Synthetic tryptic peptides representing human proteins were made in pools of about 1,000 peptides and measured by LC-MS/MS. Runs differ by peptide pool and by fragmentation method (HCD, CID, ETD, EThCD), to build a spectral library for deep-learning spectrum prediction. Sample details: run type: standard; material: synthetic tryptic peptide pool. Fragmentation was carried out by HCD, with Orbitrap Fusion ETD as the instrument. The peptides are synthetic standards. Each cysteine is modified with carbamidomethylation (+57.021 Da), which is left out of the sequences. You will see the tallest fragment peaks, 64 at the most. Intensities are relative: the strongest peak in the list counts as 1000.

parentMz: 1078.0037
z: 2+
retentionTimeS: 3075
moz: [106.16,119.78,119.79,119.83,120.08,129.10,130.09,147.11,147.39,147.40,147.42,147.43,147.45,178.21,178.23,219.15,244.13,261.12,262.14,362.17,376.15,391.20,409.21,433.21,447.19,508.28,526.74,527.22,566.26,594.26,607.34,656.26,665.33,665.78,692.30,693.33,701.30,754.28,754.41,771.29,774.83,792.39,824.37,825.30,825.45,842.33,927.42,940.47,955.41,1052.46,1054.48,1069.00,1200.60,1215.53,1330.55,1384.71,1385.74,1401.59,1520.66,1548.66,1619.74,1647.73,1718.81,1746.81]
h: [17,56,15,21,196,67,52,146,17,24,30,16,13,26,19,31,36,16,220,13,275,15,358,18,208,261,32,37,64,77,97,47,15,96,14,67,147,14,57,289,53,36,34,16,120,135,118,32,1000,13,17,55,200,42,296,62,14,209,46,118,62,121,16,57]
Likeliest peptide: (-17.03)-QSGRDEDALPYDAFVVFDK
Conf.: 99%
Modified residues: cyclisation to pyroglutamate on the N-terminus; Chemical formula: C97H139N23O33; Error: +1.1 ppm; Explained intensity: 93%; Backbone bonds with an ion: 14 of 18; Neutral mass: 2153.993 Da; Residues the ladder does not order: Q1-D5
Explained peaks: 147.11 y1 | 262.14 y2 | 409.21 y3 | 508.28 y4 | 607.34 y5 | 754.41 y6 | 825.45 y7 | 940.47 y8 | 1200.60 y10 | 1384.71 y12 | 527.22 b5 | 656.26 b6 | 771.29 b7 | 842.33 b8 | 955.41 b9 | 1052.46 b10 | 526.74 b10^2 | 1215.53 b11 | 1330.55 b12 | 665.78 b12^2 | 1401.59 b13 | 701.30 b13^2 | 1548.66 b14 | 774.83 b14^2 | 1647.73 b15 | 824.37 b15^2 | 1746.81 b16 | 129.10 y1-H2O | 130.09 y1-NH3 | 244.13 y2-H2O | 391.20 y3-H2O | 825.30 b8-NH3 | 692.30 b13-H2O^2 | 927.42 a9 | 1520.66 a14 | 1619.74 a15 | 1718.81 a16 | 1069.00 p-H2O^2 | 261.12 int. PY | 362.17 int. VFD | 376.15 int. PYD | 433.21 int. DAFV | 447.19 int. PYDA | 594.26 int. PYDAF | 693.33 int. PYDAFV | 120.08 immonium F | 1385.74 y12 isotope